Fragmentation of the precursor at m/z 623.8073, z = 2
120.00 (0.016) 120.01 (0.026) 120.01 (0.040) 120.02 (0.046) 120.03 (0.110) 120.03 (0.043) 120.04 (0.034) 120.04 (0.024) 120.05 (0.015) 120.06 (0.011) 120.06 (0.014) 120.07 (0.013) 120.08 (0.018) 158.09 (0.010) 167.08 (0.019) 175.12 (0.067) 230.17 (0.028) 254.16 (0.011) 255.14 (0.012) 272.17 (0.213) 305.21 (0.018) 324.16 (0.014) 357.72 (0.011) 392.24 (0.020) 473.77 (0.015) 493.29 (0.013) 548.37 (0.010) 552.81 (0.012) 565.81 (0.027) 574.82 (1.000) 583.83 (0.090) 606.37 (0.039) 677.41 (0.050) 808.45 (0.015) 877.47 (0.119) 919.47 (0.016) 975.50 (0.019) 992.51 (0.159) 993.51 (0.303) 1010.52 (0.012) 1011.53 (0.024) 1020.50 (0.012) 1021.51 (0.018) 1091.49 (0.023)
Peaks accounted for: {"y1+": 175.12, "y2+": 272.17, "b1+": 392.24, "b2+": 493.29, "b3+": 606.37, "b4+": 677.41, "b5+": 808.45, "y1-NH3+": 158.09, "y2-H2O+": 254.16, "y2-NH3+": 255.14, "b6-H3PO4+": 877.47, "prec-H3PO4++": 574.82, "whole tag": 305.21}
Shortlist: {"[TMTpro]-STLAMS[Phospho]PR": "99%"}
Modified residues: a TMTpro tag on the N-terminus and phosphorylation on S6 | Chemical formula: C43[13C]7H89N12[15N]2O18PS | Precursor mass error: -9.0 ppm | Share of listed intensity explained: 57% | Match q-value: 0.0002 | Precursor neutral mass: 1245.600 Da | Stretches of unproven order: none

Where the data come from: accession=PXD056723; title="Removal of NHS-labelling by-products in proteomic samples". The study covers Homo sapiens and Bos taurus. The sample: strain: Expi293; material: cell line tryptic peptides; treatment: pooled quench conditions; extract: phosphopeptide enriched (Zr IMAC); pooled channels: Tris, hydroxylamine, methylamine quench. Cleavage enzyme: trypsin. Fragment spectra were generated by HCD and measured on Orbitrap Ascend.